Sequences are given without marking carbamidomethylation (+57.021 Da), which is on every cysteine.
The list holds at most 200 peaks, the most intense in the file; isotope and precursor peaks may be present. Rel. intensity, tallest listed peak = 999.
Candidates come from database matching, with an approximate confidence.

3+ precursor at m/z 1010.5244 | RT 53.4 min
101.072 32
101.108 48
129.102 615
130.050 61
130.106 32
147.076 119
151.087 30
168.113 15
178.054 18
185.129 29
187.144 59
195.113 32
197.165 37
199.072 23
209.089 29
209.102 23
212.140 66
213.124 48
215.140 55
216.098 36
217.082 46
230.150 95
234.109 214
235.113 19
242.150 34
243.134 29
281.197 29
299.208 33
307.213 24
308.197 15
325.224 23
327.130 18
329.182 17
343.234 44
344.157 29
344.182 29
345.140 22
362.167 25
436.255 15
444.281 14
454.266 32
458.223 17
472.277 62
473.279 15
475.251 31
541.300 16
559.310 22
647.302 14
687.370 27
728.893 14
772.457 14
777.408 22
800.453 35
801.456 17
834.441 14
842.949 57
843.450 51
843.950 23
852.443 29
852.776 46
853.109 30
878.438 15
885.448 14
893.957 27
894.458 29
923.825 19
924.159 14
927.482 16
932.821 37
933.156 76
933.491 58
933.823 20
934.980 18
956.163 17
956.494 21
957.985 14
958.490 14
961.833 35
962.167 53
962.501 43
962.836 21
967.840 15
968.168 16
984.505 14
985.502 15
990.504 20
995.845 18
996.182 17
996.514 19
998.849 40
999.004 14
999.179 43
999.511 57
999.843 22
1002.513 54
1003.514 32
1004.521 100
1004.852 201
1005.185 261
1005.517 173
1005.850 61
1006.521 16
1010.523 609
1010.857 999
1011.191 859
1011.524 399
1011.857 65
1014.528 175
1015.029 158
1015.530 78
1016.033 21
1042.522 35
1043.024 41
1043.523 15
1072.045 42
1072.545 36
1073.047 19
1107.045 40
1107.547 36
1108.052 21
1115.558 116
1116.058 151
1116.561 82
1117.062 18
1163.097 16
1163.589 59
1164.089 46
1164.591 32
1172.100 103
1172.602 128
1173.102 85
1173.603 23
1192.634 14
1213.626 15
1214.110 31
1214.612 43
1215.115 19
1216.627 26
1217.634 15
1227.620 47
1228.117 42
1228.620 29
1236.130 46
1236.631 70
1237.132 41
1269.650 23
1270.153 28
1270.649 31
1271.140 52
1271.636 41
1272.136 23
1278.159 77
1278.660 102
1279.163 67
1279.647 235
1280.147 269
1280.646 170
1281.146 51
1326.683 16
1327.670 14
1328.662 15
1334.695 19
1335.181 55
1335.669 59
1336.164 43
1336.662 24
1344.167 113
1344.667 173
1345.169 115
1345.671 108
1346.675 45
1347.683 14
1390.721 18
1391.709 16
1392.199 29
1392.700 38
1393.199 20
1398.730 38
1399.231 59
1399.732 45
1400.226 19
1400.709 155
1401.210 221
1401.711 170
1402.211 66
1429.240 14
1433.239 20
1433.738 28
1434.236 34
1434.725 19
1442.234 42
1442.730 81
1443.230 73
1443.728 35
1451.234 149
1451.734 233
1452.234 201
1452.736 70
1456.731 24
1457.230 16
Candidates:
#1 KTLESQLSDLQGRLDEATRQIGDLQSQ 99%
Modifications: none
Cleavages seen: 19 of 26
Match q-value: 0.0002
Stretches of unproven order: G12-R13, L14-D15, A17-I21, G22-D23
Peak annotations: 101.072 is immonium Q | 101.108 is a1 | 130.050 is y1-NH3 | 147.076 is y1 | 187.144 is int(TL-CO) | 212.140 is b2-H2O | 213.124 is b2-NH3 | 215.140 is int(TL) | 216.098 is y2-H2O | 217.082 is y2-NH3 | 230.150 is b2 | 234.109 is y2 | 235.113 is y2 13C | 242.150 is int(QL) | 243.134 is int(LE) | 325.224 is b3-H2O | 329.182 is int(SQL) | 343.234 is b3 | 344.157 is y3-H2O | 344.182 is int(TLE) | 345.140 is y3-NH3 | 362.167 is y3 | 444.281 is a4 | 454.266 is b4-H2O | 458.223 is y4-NH3 | 472.277 is b4 | 473.279 is b4 13C | 475.251 is y4 | 541.300 is b5-H2O | 559.310 is b5 | 647.302 is y6 | 687.370 is b6 | 728.893 is b13++ | 772.457 is a7 | 800.453 is b7 | 801.456 is b7 13C | 834.441 is b15-NH3++ | 842.949 is b15++ | 843.450 is b15++ 13C | 843.950 is b15++ 13C2 | 885.448 is y16-NH3++ | 893.957 is y16++ | 894.458 is y16++ 13C | 957.985 is y17++ | 958.490 is y17++ 13C | 984.505 is b9-H2O | 985.502 is b9-H2O 13C | 1002.513 is b9 | 1003.514 is b9 13C | 1004.521 is precursor-H2O+++ | 1004.852 is precursor-NH3+++ | 1005.185 is precursor-NH3+++ 13C | 1005.517 is precursor-NH3+++ 13C2 | 1005.850 is precursor-NH3+++ 13C3 | 1010.523 is precursor+++ | 1010.857 is precursor+++ 13C | 1011.191 is precursor+++ 13C2 | 1011.524 is precursor+++ 13C3 | 1014.528 is y18++ | 1015.029 is y18++ 13C | 1015.530 is y18++ 13C2 | 1016.033 is y18++ 13C3 | 1072.045 is y19++ | 1072.545 is y19++ 13C | 1073.047 is y19++ 13C2 | 1107.045 is y20-NH3++ | 1107.547 is y20-NH3++ 13C | 1108.052 is y20-NH3++ 13C2 | 1115.558 is y20++ | 1116.058 is y20++ 13C | 1116.561 is y20++ 13C2 | 1117.062 is y20++ 13C3 | 1163.097 is y21-H2O++ | 1163.589 is y21-NH3++ | 1164.089 is y21-NH3++ 13C | 1164.591 is y21-NH3++ 13C2 | 1172.100 is y21++ | 1172.602 is y21++ 13C | 1173.102 is y21++ 13C2 | 1173.603 is y21++ 13C3 | 1216.627 is y11 | 1217.634 is y11 13C | 1227.620 is y22-NH3++ | 1228.117 is y22-NH3++ 13C | 1228.620 is y22-NH3++ 13C2 | 1236.130 is y22++ | 1236.631 is y22++ 13C | 1237.132 is y22++ 13C2 | 1269.650 is b23-NH3++ | 1270.153 is b23-NH3++ 13C | 1270.649 is b23-NH3++ 13C2 | 1278.159 is b23++ | 1278.660 is b23++ 13C | 1279.163 is b23++ 13C2 | 1279.647 is y23++ | 1280.147 is y23++ 13C | 1280.646 is y23++ 13C2 | 1281.146 is y23++ 13C3 | 1334.695 is b24++ | 1344.167 is y24++ | 1344.667 is y24++ 13C | 1345.169 is y24++ 13C2 | 1345.671 is y24++ 13C3 | 1398.730 is b25++ | 1399.231 is b25++ 13C | 1399.732 is b25++ 13C2 | 1400.226 is b25++ 13C3 | 1400.709 is y25++ | 1401.210 is y25++ 13C | 1401.711 is y25++ 13C2 | 1402.211 is y25++ 13C3 | 1433.239 is b26-H2O++ | 1433.738 is b26-H2O++ 13C | 1434.236 is b26-H2O++ 13C2 | 1434.725 is b26-H2O++ 13C3 | 1442.234 is b26++ | 1442.730 is b26++ 13C | 1443.230 is b26++ 13C2 | 1443.728 is b26++ 13C3 | 1451.234 is y26++ | 1451.734 is y26++ 13C | 1452.234 is y26++ 13C2 | 1452.736 is y26++ 13C3

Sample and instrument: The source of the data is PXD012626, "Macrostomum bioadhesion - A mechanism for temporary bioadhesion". Species sampled: Macrostomum lignano. Experimental condition: strain: DV1; material: tail tissue; extract: deglycosylated. Proteins were cut into peptides with Lys-N. Acquisition details: instrument Q Exactive, fragmentation HCD.